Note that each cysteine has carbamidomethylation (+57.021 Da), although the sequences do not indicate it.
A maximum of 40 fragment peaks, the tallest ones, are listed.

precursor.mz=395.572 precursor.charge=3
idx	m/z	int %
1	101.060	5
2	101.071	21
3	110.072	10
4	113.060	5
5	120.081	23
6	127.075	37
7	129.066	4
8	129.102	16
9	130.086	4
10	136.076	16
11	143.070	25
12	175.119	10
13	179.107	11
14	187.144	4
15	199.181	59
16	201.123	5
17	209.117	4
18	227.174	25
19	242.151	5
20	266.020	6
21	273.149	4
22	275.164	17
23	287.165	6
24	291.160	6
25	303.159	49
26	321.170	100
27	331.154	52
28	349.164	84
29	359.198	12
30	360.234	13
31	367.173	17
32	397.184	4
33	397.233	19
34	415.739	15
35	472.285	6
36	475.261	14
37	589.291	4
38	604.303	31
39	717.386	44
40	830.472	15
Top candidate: GAILILEDGRK
How sure: high
Elemental formula: C52H93N15O16; Intensity explained: 25%; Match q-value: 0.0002; Precursor neutral mass: 1183.694 Da
Fragment assignments: 101.071 = a2, 129.066 = b2, 129.102 = y1-H2O, 130.086 = y1-NH3, 242.151 = b3, 359.198 = y6++, 360.234 = y3, 415.739 = y7++, 472.285 = y8++, 475.261 = y4, 604.303 = y5, 717.386 = y6, 830.472 = y7

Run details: Digested with trypsin. The instrument in this experiment was Q Exactive HF; ions were fragmented by HCD.